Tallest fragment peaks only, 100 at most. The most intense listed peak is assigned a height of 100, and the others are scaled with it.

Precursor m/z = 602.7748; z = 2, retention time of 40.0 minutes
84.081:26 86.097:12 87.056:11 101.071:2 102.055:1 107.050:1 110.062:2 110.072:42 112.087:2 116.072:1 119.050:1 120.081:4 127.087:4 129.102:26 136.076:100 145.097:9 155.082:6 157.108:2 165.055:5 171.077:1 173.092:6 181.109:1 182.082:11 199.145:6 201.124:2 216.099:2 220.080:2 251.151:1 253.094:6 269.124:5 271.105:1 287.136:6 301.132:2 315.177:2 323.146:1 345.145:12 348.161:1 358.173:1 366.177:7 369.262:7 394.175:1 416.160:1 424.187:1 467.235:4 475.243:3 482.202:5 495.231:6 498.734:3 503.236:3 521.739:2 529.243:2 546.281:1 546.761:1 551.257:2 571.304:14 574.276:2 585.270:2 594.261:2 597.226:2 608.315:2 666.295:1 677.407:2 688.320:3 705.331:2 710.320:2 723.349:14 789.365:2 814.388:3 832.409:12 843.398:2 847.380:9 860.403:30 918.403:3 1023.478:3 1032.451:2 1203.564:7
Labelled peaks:
- imm(Y), 136.076
- imm(H), 110.072
- b8, 860.403
- b7, 723.349
- y2, 345.145
- imm(L/I), 86.097
- a8, 832.409
- imm(N), 87.056
- y1, 182.082
- a2, 145.097
- y6, 847.380
- internal HLD, 366.177
- b5, 495.231
- b2, 173.092
- internal DH, 253.094
- b3, 287.136
- b2-H2O, 155.082
- b3-H2O, 269.124
- y3, 482.202
- a5, 467.235
- y7, 918.403
- b9-H2O(2+), 503.236
- b9, 1023.478
- b6, 608.315
- y5, 710.320
- b7-H2O, 705.331
- internal TN, 216.099
- internal HY, 301.132
- parent-NH3(2+), 594.261
- y4, 597.226
- y8, 1032.451
- internal LDHY, 529.243
- internal HL, 251.151
- b4, 358.173
- internal NAH, 323.146
- y6(2+), 424.187
- internal DHY, 416.160
Top hit: ATNAHLDHYY
Certainty: 0.99
PTMs: none
Precursor mass error: +3.5 ppm
Intensity explained: 69%
Backbone bonds with an ion: 8 of 9
Organism: Homo sapiens

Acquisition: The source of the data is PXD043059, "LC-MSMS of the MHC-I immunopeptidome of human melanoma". Species of origin: Homo sapiens. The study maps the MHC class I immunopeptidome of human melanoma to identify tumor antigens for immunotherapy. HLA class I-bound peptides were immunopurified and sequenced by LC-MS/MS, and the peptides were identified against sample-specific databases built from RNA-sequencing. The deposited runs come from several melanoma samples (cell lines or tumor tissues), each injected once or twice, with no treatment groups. Sample conditions: extract: MHC class I immunoprecipitated peptides. No protease digestion was performed before the peptides were measured. Measured on orbitrap.